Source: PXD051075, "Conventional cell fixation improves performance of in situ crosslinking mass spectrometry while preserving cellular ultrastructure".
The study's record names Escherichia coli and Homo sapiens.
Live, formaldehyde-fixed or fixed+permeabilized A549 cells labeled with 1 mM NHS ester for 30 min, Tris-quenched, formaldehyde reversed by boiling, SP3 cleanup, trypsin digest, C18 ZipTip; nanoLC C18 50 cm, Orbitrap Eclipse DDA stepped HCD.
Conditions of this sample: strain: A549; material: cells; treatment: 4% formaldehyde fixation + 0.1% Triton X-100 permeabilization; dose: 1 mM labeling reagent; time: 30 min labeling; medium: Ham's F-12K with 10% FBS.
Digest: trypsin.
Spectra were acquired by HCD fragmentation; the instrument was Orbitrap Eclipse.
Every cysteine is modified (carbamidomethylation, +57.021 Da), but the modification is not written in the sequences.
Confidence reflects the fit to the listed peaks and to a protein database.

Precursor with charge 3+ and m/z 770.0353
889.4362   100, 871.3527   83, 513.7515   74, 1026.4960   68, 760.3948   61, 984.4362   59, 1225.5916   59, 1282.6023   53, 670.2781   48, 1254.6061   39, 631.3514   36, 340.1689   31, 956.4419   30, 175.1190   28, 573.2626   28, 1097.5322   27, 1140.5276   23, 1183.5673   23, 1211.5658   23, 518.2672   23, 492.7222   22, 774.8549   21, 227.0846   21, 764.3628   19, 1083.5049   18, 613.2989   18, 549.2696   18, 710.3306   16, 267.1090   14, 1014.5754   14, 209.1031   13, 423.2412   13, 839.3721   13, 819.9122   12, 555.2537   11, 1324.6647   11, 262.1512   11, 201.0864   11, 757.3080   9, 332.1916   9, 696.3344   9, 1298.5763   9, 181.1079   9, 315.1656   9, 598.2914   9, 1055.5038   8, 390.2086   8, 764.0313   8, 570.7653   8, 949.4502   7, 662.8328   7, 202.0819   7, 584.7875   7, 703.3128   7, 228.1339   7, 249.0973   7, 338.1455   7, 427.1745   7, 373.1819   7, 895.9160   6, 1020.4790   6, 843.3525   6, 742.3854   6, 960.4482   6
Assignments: y1 at 175.12; y8 at 984.44; y8^2 at 492.72; y12^2 at 710.33; y13^2 at 774.85; b3 at 390.21; b7 at 760.39; b8 at 889.44; b12 at 1324.66; b12^2 at 662.83; b7-18 at 742.39; prec-18^3 at 764.03; prec-17^3 at 764.36
Likeliest peptide: FEIVAEAEVAQHFEEGM[Oxidation]VTR
Est. probability: 90%
Modifications: oxidation on M17; Calculated monoisotopic mass: 2307.0841 Da; Precursor mass error: -0.0 ppm; Intensity explained: 27%; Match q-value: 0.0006; Protein match: Uncharacterized protein (Z4000, Q8X3W7); Organism: Escherichia coli; Order not fixed by the main ion series: F1-I3, V4-A7, V9-H12, F13-T19